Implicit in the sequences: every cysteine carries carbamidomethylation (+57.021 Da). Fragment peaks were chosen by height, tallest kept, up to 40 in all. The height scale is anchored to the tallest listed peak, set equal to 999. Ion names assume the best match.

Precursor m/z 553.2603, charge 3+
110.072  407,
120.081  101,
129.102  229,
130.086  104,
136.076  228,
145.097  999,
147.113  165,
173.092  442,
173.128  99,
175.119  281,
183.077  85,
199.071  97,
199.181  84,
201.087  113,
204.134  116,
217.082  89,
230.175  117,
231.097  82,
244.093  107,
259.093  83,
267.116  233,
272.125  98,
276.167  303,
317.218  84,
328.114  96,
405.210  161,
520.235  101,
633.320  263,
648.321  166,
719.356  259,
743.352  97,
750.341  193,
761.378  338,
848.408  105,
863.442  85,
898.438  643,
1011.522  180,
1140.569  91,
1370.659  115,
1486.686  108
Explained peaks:
m/z 110.072: imm H
m/z 145.097: a2
m/z 173.092: b2
m/z 175.119: y1
m/z 199.071: int. DT-H2O
m/z 217.082: int. DT
m/z 231.097: int. TE
m/z 259.093: int. EE
m/z 276.167: y2
m/z 405.210: y3
m/z 520.235: y4
m/z 633.320: y5
m/z 743.352: y12++
m/z 761.378: y6
m/z 898.438: y7
m/z 1011.522: y8
m/z 1140.569: y9
m/z 1370.659: y11
Putative peptide: TADTEELHQLDETR, almost certain, 99%
PTMs: none; Molecular formula: C67H108N20O29; Matched intensity: 62%; Cleavages seen: 11 of 13; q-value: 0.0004; Neutral mass: 1656.759 Da; Residues the ladder does not order: T1-A2, T4-E5

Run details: The study covers Spodoptera frugiperda and Trichoplusia ni. Recorded for this sample: strain: Sf21; material: cells; extract: tryptic peptides, high pH reversed-phase prefractionated; method: MaxQuant Andromeda peak list, HCD FTMS. The digesting enzyme was trypsin. Processing: isotope clusters collapsed and converted to charge 1; other peaks left as measured.